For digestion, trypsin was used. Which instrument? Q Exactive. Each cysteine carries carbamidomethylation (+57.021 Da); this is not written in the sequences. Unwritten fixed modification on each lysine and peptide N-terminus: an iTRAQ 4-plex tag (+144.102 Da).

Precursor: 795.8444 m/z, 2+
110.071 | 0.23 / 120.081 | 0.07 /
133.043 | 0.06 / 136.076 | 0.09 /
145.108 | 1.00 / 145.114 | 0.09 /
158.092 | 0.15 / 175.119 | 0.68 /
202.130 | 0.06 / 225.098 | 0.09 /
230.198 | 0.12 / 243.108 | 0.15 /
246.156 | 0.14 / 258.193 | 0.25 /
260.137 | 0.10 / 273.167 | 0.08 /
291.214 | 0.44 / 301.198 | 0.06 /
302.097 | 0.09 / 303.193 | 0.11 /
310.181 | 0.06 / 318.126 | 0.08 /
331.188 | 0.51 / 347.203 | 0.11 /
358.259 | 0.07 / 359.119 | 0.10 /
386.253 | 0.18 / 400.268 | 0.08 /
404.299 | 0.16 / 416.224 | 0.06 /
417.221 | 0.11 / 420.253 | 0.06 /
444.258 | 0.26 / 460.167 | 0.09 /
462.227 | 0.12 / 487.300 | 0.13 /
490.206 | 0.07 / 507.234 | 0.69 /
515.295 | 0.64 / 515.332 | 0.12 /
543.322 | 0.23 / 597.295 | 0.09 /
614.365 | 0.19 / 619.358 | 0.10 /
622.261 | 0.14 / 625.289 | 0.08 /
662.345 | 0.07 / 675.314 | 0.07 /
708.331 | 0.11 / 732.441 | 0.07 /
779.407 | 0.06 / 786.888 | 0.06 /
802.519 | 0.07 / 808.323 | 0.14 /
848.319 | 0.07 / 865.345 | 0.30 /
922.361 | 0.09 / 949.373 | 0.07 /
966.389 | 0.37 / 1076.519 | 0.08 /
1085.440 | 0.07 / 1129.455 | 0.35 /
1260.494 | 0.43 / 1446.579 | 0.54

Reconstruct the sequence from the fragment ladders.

Precursor: m/z 795.8444; charge: 2+; neutral mass: 1589.674 Da.

Here is the y series, read from the C-terminus and starting from water plus a proton (19.018):
y1 175.119: +156.101 = R
y2 246.156: +71.037 = A
y3 347.203: +101.047 = T
y4 507.234: +160.031 = C(+57.02)
y5 622.261: +115.027 = D
y? 808.323: +186.062 = a gap, perhaps W, or A + D, or E + G
y? 865.345: +57.022 = G
y? 966.389: +101.044 = T
y? 1129.455: +163.066 = Y
y? 1260.494: +131.039 = M
The last y ion falls 330.19 short of MH+, which corresponds to W with the terminal +144.10

b series (read from the N-terminus; start 1.007, a proton):
b1 331.188: +330.181 = W with the terminal +144.10
b2 462.227: +131.039 = M
b3 625.289: +163.062 = Y

Sequence with mass gaps: WMYTG<186.062>DCTAR.

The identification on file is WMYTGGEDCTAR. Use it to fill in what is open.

GE accounts for the 186.062 gap (calc. 186.064).
The whole peptide comes to 1589.672 Da, against 1589.674 measured.

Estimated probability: 99%
Ions assigned: 133.043 [Imm-C(cam)] | 136.076 [Imm-Y] | 145.108 [whole tag] | 158.092 [y1-NH3] | 175.119 [y1] | 246.156 [y2] | 302.097 [int GED] | 303.193 [a1] | 331.188 [b1] | 347.203 [y3] | 359.119 [int GGED] | 462.227 [b2] | 490.206 [y4-NH3] | 507.234 [y4] | 597.295 [a3] | 622.261 [y5] | 625.289 [b3] | 708.331 [b4-H2O] | 808.323 [y7] | 848.319 [y8-NH3] | 865.345 [y8] | 949.373 [y9-NH3] | 966.389 [y9] | 1129.455 [y10] | 1260.494 [y11]